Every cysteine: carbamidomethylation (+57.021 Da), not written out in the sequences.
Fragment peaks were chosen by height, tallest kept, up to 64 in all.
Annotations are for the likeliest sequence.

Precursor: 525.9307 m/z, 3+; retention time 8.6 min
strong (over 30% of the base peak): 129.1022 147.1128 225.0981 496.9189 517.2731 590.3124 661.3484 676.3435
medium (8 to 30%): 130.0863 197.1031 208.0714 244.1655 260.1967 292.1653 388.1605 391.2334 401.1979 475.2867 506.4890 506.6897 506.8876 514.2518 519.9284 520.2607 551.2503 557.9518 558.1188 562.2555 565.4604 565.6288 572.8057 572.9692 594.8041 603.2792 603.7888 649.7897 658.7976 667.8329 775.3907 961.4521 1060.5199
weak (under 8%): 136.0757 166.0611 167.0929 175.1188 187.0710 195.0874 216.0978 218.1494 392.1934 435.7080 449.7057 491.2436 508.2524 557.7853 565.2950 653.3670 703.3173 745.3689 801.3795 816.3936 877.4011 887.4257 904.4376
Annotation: 225.0981 [b2]; 676.3435 [y12++]; 129.1022 [y1-H2O]; 496.9189 [y13+++]; 147.1128 [y1]; 590.3124 [y5]; 661.3484 [y6]; 475.2867 [y4]; 520.2607 [p-NH3+++]; 1060.5199 [y10]; 130.0863 [y1-NH3]; 519.9284 [p-H2O+++]; 961.4521 [y9]; 594.8041 [y11++]; 775.3907 [y7]; 197.1031 [a2]; 292.1653 [int. YK]; 551.2503 [b10++]; 388.1605 [b3]; 658.7976 [b12++]; 260.1967 [y2]; 401.1979 [b7++]; 667.8329 [y12-NH3++]; 649.7897 [b12-H2O++]; 391.2334 [int. YKV]; 801.3795 [b7]; 449.7057 [b8-NH3++]; 904.4376 [y8]; 187.0710 [int. GE]; 216.0978 [int. SQ]; 136.0757 [imm(Y)]; 392.1934 [b7-H2O++]
Putative peptide: SHYKVGENADSQIK [99%]
Chemical formula: C67H106N20O24
Backbone bonds with an ion: 12 of 13
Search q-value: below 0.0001
Measured neutral mass: 1574.770 Da
Order not shown by the fragments: S11-Q12

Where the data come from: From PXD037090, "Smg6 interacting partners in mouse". The sample was obtained from Mus musculus. Protease for the digest: trypsin. The fragmentation method was HCD, and the measurements were made on LTQ Orbitrap Elite.